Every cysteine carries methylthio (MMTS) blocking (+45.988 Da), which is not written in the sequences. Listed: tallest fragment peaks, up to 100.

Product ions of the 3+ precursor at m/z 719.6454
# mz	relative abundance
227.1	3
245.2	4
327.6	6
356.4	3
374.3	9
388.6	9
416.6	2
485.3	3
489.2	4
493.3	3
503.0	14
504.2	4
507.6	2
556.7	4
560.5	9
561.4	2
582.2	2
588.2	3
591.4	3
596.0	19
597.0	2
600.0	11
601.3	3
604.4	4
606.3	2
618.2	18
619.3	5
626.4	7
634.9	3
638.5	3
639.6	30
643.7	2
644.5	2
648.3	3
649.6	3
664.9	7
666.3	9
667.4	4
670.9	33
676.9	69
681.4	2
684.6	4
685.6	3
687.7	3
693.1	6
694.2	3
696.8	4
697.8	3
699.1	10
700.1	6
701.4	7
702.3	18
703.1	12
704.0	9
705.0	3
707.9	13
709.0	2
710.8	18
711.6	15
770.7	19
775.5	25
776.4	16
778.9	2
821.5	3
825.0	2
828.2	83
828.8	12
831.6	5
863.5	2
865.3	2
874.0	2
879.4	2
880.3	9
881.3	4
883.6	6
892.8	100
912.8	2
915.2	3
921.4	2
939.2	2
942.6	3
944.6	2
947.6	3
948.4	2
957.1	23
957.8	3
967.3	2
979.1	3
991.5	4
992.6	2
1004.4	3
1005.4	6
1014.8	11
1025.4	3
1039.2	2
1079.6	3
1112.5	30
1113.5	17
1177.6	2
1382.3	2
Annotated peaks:
775.5 y6
388.6 y6 2+
947.6 y8 +GD
1004.4 y9 +G
560.5 y10 2+ +D
596.0 y11 2+ +A
639.6 y12 2+ +S
770.7 y14 2+ +VY
828.2 y15 2+ +D
892.8 y16 2+ +E
957.1 y17 2+ +E
1014.8 y18 2+ +D
676.9 y18 3+
245.2 b2 +[Acetyl]-SD
618.2 b5 +EED
880.3 b7 +VY
967.3 b8 +S
670.9 y18-H2O 3+
227.1 b2-H2O
699.1 b6-H2O
374.3 b3 or y10 3+
503.0 y9 2+ or b4
619.3 b5 iso1
776.4 y6 iso1
881.3 b7 iso1
Assignment: [Acetyl]-SDEEDVYSADGGDPEFVKR
Probability: 99%
Modified residues: acetylation on the N-terminus
Calculated monoisotopic mass: 2155.9182 Da
Mass error: -1.8 ppm
Share of listed intensity explained: 59%
Protein: Troponin T (BEMITA_LOCUS5812, A0A9P0C9B1)
Species: Bemisia tabaci

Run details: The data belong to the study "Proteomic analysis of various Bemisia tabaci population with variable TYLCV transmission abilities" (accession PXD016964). The sample was prepared from Bemisia tabaci. The protease here was trypsin. Measured on LTQ Orbitrap Velos. Fragment m/z values are accurate only to about 0.5.